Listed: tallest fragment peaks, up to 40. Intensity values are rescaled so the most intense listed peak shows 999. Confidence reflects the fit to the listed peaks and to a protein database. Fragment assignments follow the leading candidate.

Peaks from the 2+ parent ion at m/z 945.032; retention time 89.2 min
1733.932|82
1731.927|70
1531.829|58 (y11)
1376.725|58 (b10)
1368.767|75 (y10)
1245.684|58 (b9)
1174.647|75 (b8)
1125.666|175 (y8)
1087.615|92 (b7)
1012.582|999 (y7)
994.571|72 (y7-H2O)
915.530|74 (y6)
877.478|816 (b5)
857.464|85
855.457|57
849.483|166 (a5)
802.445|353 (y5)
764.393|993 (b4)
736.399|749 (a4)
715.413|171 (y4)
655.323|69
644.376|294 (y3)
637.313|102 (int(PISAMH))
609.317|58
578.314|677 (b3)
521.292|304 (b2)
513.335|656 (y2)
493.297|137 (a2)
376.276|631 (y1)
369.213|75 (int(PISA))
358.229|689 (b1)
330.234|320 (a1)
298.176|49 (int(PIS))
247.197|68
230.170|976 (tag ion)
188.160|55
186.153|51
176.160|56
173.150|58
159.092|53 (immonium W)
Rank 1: [+229.1629]-QYGWLPISAMHK[+229.1629] - 99%
Protein: GH08937p (ND-24, Q7JYN2); Location: 109-120

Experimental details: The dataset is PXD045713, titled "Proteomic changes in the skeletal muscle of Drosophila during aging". Derived from Drosophila melanogaster. The sample: run type: fraction series; strain: w1118; material: thorax (skeletal muscle), male; mixed conditions: age 1 week and 8 weeks; fraction: 15. Digestion protease: trypsin. Fragmentation: HCD; instrument: Orbitrap Fusion.